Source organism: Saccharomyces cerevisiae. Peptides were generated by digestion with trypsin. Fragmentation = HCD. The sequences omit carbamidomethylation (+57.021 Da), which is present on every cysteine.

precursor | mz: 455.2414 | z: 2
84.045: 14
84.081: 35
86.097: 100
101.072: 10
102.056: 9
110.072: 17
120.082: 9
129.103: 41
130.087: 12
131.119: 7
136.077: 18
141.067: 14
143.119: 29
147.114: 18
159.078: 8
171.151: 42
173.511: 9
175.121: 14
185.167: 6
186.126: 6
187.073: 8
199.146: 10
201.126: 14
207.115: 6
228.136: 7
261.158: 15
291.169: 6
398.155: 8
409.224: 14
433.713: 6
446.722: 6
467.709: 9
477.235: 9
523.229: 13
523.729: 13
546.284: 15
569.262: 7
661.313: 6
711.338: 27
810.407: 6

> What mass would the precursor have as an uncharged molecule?
(m/z − 1.00728) × 2 = 908.468 Da.

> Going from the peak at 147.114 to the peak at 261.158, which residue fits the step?
Observed difference: 114.044. Matching residue: asparagine (N). Residue mass: 114.043.

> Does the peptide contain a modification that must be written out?
None to report.

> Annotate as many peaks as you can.
E-18 immonium = 84.045, K-17 immonium = 84.081, E immonium = 102.056, F immonium = 120.082, y1-18 = 129.103, y1-17 = 130.087, y1 = 147.114, a2 = 171.151, b2 = 199.146, y2 = 261.158, y4 = 477.235, y6 = 711.338, y7 = 810.407

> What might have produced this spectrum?
VVSFSENK
Probability correct: 0.99

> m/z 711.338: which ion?
m/z 711.338 represents y6, namely the last 6 residues (SFSENK), charge 1+.